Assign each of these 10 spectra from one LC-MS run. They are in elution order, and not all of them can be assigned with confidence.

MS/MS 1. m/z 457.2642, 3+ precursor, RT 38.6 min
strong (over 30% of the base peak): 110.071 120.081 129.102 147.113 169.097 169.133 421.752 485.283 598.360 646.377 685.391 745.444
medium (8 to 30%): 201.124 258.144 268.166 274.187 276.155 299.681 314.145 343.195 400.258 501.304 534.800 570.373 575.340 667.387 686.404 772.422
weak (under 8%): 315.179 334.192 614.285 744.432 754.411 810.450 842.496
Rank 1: RTGLGLSSPTGPVK, probability 99%
Bonds covered: 8 of 13; Precursor neutral mass: 1368.771 Da
Identified fragments: 147.113 -> y(1), 400.258 -> y(4), 501.304 -> y(5), 343.195 -> y(7)²⁺, 315.179 -> b(3), 485.283 -> b(5), 598.360 -> b(6), 299.681 -> b(6)²⁺, 685.391 -> b(7), 772.422 -> b(8), 129.102 -> y(1)-H2O, 667.387 -> b(7)-H2O, 334.192 -> b(7)-H2O²⁺, 754.411 -> b(8)-H2O, 570.373 -> a(6), 744.432 -> a(8), 201.124 -> internal LS, 258.144 -> internal GLS

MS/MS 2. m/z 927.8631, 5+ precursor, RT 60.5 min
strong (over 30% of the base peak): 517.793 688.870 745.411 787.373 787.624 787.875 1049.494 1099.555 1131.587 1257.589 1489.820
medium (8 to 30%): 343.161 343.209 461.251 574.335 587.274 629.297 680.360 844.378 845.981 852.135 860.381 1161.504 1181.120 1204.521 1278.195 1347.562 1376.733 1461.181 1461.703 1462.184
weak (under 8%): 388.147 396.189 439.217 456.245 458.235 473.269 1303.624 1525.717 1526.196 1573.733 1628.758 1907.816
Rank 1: KPGYHAPVALLNDIPQSTEQYDPFAEHRPPKIADREDEYK, probability 60%
Precursor neutral mass: 4634.279 Da
Identified fragments: 439.217 -> y(3), 1099.555 -> y(18)²⁺, 1461.181 -> y(24)²⁺, 1573.733 -> y(26)²⁺, 1049.494 -> y(26)³⁺, 461.251 -> b(9)²⁺, 517.793 -> b(10)²⁺, 574.335 -> b(11)²⁺, 1376.733 -> b(13), 688.870 -> b(13)²⁺, 1489.820 -> b(14), 745.411 -> b(14)²⁺, 680.360 -> b(13)-NH3²⁺, 343.161 -> internal LND, 456.245 -> internal LLND

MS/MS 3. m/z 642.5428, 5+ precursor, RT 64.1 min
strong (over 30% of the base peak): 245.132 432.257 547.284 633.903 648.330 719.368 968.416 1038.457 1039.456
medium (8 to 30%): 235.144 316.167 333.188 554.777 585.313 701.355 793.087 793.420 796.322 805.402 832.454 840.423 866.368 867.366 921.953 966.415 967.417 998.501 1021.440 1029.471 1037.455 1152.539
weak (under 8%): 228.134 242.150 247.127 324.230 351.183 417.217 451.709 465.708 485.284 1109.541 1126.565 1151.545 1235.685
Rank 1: SQQERDWVLNEFKHGKAPILIATDVASR, probability 90%
Bonds covered: 8 of 27; Precursor neutral mass: 3207.678 Da
Identified fragments: 333.188 -> y(3), 432.257 -> y(4), 547.284 -> y(5), 648.330 -> y(6), 719.368 -> y(7), 832.454 -> y(8), 465.708 -> b(7)²⁺, 1029.471 -> b(8), 793.087 -> b(20)³⁺, 701.355 -> y(7)-H2O, 351.183 -> y(7)-H2O²⁺, 324.230 -> internal PIL, 793.420 -> b(20)³⁺ M+1

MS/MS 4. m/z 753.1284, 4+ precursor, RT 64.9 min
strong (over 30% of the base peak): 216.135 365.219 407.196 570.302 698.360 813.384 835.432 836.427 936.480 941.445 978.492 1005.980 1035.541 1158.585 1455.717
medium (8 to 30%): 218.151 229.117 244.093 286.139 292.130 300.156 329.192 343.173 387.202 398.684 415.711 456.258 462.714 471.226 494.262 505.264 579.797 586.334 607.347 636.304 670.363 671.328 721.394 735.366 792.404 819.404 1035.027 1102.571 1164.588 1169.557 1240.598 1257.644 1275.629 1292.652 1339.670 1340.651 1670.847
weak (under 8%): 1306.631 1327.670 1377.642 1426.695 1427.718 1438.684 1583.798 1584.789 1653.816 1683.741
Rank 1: GERLNQDQLDAVSKYQEVTNNLEFAK, probability 99%
Bonds covered: 22 of 25; Precursor neutral mass: 3008.484 Da
Identified fragments: 218.151 -> y(2), 365.219 -> y(3), 494.262 -> y(4), 607.347 -> y(5), 721.394 -> y(6), 835.432 -> y(7), 936.480 -> y(8), 1035.541 -> y(9), 1164.588 -> y(10), 1292.652 -> y(11), 1455.717 -> y(12), 1583.798 -> y(13), 792.404 -> y(13)²⁺, 1670.847 -> y(14), 978.492 -> y(17)²⁺, 1035.027 -> y(18)²⁺, 343.173 -> b(3), 456.258 -> b(4), 570.302 -> b(5), 698.360 -> b(6), 813.384 -> b(7), 407.196 -> b(7)²⁺, 941.445 -> b(8), 471.226 -> b(8)²⁺, 1169.557 -> b(10), 1240.598 -> b(11), 1339.670 -> b(12), 1426.695 -> b(13), 1275.629 -> y(11)-NH3, 1438.684 -> y(12)-NH3, 1653.816 -> y(14)-NH3, 398.684 -> b(7)-NH3²⁺, 462.714 -> b(8)-NH3²⁺, 670.363 -> a(6), 216.135 -> internal SK, 229.117 -> internal LD, 244.093 -> internal QD, 286.139 -> internal DAV, 292.130 -> internal YQ, 300.156 -> internal LDA, 1584.789 -> y(13) M+1

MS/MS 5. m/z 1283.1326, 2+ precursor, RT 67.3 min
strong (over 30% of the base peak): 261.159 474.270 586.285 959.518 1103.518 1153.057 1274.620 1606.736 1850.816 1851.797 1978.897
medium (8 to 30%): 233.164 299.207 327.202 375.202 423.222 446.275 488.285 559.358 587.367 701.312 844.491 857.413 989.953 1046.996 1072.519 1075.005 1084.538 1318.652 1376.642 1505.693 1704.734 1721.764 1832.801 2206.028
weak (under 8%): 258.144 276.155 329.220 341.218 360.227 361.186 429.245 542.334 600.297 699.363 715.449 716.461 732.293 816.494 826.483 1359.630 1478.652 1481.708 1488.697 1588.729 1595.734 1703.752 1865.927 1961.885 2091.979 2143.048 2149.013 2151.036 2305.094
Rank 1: IFVGGIKEDTEEYNLRDYFEK, probability 99%
Bonds covered: 17 of 20; Precursor neutral mass: 2564.251 Da
Identified fragments: 276.155 -> y(2), 423.222 -> y(3), 586.285 -> y(4), 701.312 -> y(5), 857.413 -> y(6), 1084.538 -> y(8), 1376.642 -> y(10), 1505.693 -> y(11), 1606.736 -> y(12), 1721.764 -> y(13), 1850.816 -> y(14), 1978.897 -> y(15), 989.953 -> y(15)²⁺, 2091.979 -> y(16), 2149.013 -> y(17), 1075.005 -> y(17)²⁺, 2206.028 -> y(18), 1103.518 -> y(18)²⁺, 2305.094 -> y(19), 1153.057 -> y(19)²⁺, 261.159 -> b(2), 360.227 -> b(3), 474.270 -> b(5), 715.449 -> b(7), 844.491 -> b(8), 959.518 -> b(9), 1318.652 -> b(12), 1481.708 -> b(13), 2143.048 -> b(18), 258.144 -> y(2)-H2O, 1359.630 -> y(10)-NH3, 1588.729 -> y(12)-H2O, 1703.752 -> y(13)-H2O, 1704.734 -> y(13)-NH3, 1832.801 -> y(14)-H2O, 1961.885 -> y(15)-NH3, 826.483 -> b(8)-H2O, 233.164 -> a(2), 446.275 -> a(5), 816.494 -> a(8), 1274.620 -> prec-NH3²⁺, 299.207 -> internal GIK, 327.202 -> internal VGGI, 361.186 -> internal FVGG

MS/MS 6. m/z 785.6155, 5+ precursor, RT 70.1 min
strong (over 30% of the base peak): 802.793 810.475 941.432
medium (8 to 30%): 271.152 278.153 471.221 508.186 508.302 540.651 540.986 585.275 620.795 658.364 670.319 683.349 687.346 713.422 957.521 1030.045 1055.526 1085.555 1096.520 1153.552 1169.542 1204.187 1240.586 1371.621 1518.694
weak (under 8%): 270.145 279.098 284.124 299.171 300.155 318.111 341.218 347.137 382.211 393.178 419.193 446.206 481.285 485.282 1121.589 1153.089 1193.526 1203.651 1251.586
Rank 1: NRPLSDEELDAMFPEGYKVLPPPAGYVPIRTPARK, probability 90%
Bonds covered: 13 of 34; Precursor neutral mass: 3923.041 Da
Identified fragments: 713.422 -> y(13)²⁺, 508.302 -> y(14)³⁺, 810.475 -> y(15)²⁺, 540.651 -> y(15)³⁺, 802.793 -> y(22)³⁺, 957.521 -> y(26)³⁺, 271.152 -> b(2), 481.285 -> b(4), 683.349 -> b(6), 941.432 -> b(8), 471.221 -> b(8)²⁺, 1169.542 -> b(10), 585.275 -> b(10)²⁺, 1240.586 -> b(11), 620.795 -> b(11)²⁺, 1371.621 -> b(12), 1518.694 -> b(13), 1096.520 -> b(19)²⁺, 270.145 -> internal TPA, 284.124 -> internal PEG, 300.155 -> internal LDA, 318.111 -> internal DAM, 540.986 -> y(15)³⁺ M+1

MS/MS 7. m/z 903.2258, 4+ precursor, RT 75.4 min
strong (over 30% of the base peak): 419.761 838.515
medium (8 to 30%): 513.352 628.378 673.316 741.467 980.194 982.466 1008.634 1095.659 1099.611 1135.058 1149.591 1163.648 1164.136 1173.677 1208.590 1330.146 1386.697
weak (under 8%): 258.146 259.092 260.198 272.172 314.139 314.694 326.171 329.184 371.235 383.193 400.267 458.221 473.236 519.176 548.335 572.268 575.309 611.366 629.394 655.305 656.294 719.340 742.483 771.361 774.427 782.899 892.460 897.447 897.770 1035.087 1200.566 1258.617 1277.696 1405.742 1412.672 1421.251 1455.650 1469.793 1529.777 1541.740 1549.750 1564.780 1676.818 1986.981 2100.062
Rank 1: AEKENTPSEANLQEEEVRTLFVSGLPLDIKPR, probability 99%
Bonds covered: 19 of 31; Precursor neutral mass: 3608.874 Da
Identified fragments: 272.172 -> y(2), 400.267 -> y(3), 513.352 -> y(4), 628.378 -> y(5), 314.694 -> y(5)²⁺, 741.467 -> y(6), 371.235 -> y(6)²⁺, 838.515 -> y(7), 419.761 -> y(7)²⁺, 1008.634 -> y(9), 1095.659 -> y(10), 548.335 -> y(10)²⁺, 1035.087 -> y(18)²⁺, 1099.611 -> y(19)²⁺, 1163.648 -> y(20)²⁺, 329.184 -> b(3), 458.221 -> b(4), 572.268 -> b(5), 673.316 -> b(6), 1412.672 -> b(13), 771.361 -> b(14)²⁺, 719.340 -> b(19)³⁺, 1135.058 -> b(20)²⁺, 1208.590 -> b(21)²⁺, 1330.146 -> b(24)²⁺, 1386.697 -> b(25)²⁺, 655.305 -> b(6)-H2O, 656.294 -> b(6)-NH3, 258.146 -> internal EK, 259.092 -> internal EE, 326.171 -> internal PLD, 473.236 -> internal KENT

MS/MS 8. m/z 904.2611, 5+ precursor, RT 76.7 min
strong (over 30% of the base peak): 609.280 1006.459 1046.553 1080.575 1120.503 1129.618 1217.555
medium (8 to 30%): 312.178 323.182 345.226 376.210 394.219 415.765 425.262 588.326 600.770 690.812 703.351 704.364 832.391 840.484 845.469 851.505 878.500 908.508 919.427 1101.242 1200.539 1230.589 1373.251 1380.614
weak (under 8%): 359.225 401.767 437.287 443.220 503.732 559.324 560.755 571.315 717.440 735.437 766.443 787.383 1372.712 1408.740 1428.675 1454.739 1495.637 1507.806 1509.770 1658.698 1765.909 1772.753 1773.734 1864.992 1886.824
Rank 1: HGKAPILIATDVASRGLDVEDVKFVINYDYPNSSEDYIHR, probability 99%
Bonds covered: 20 of 39; Precursor neutral mass: 4516.269 Da
Identified fragments: 312.178 -> y(2), 425.262 -> y(3), 588.326 -> y(4), 703.351 -> y(5), 832.391 -> y(6), 919.427 -> y(7), 1006.459 -> y(8), 503.732 -> y(8)²⁺, 1120.503 -> y(9), 560.755 -> y(9)²⁺, 1217.555 -> y(10), 609.280 -> y(10)²⁺, 1380.614 -> y(11), 690.812 -> y(11)²⁺, 1495.637 -> y(12), 1658.698 -> y(13), 1772.753 -> y(14), 323.182 -> b(3), 394.219 -> b(4), 717.440 -> b(7), 359.225 -> b(7)²⁺, 415.765 -> b(8)²⁺, 559.324 -> b(11)²⁺, 908.508 -> b(18)²⁺, 1129.618 -> b(22)²⁺, 1046.553 -> b(29)³⁺, 1200.539 -> y(10)-NH3, 600.770 -> y(10)-NH3²⁺, 376.210 -> b(4)-H2O

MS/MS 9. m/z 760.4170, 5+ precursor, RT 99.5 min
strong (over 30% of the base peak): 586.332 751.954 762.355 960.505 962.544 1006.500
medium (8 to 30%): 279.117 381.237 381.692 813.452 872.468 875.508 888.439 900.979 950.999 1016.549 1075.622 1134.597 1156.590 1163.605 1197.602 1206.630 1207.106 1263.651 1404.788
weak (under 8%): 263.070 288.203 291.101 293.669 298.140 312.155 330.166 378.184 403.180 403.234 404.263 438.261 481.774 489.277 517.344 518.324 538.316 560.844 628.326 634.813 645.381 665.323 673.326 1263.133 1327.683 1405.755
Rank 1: VVLSDSPQLSERKEVELEELIDTLISNPFLTRK, probability 90%
Bonds covered: 8 of 32; Precursor neutral mass: 3797.049 Da
Identified fragments: 404.263 -> y(3), 517.344 -> y(4), 381.237 -> y(6)²⁺, 875.508 -> y(7), 438.261 -> y(7)²⁺, 962.544 -> y(8), 481.774 -> y(8)²⁺, 1075.622 -> y(9), 538.316 -> y(9)²⁺, 645.381 -> y(11)²⁺, 1404.788 -> y(12)

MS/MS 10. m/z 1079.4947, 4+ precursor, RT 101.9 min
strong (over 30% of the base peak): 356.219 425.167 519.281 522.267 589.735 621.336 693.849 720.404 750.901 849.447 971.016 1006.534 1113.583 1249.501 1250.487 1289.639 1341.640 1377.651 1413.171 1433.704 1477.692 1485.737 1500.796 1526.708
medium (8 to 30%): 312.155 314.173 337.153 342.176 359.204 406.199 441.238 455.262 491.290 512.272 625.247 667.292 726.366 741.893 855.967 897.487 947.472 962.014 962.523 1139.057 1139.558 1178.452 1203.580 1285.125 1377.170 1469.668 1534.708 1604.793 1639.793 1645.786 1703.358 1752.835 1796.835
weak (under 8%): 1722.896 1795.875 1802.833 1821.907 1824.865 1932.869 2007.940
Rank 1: [Gln->pyro-Glu]-QMREMEENFALEAANYQDTIGRLQDEIQNMKEEMAR, probability 60%
Precursor neutral mass: 4313.950 Da
Identified fragments: 1139.057 -> y(19)²⁺, 1341.640 -> y(22)²⁺, 1377.170 -> y(23)²⁺, 1178.452 -> b(9), 589.735 -> b(9)²⁺, 1249.501 -> b(10), 625.247 -> b(10)²⁺, 1139.558 -> y(19)²⁺ M+1

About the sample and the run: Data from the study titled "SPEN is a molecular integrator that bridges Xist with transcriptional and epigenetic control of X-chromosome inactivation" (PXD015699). The biological source of the sample is Mus musculus. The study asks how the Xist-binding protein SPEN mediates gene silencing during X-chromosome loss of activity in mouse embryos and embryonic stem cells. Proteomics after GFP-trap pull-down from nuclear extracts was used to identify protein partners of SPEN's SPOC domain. Conditions of this sample: material: nuclear extract; extract: GFP-trap immunoprecipitate. Proteolytic enzyme: trypsin. Precursors were fragmented using HCD; instrument: Q Exactive HF-X.